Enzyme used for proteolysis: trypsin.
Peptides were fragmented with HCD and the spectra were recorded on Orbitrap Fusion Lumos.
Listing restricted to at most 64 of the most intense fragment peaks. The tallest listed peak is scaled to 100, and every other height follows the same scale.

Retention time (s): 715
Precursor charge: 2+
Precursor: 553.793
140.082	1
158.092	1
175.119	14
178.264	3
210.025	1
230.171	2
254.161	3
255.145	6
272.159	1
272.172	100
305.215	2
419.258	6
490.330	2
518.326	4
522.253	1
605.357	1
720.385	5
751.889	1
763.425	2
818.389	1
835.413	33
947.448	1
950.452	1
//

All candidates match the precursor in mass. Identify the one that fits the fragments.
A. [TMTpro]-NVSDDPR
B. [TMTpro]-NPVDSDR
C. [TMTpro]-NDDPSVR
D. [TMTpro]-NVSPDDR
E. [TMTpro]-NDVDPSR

A, that is, [TMTpro]-NVSDDPR.

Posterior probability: 99%
What each peak is: y1 = 175.119; y2 = 272.172; b1 = 419.258; b2 = 518.326; b3 = 605.357; b4 = 720.385; b5 = 835.413; y1-17 = 158.092; y2-18 = 254.161; y2-17 = 255.145; b5-17 = 818.389; a2 = 490.330; intact tag = 305.215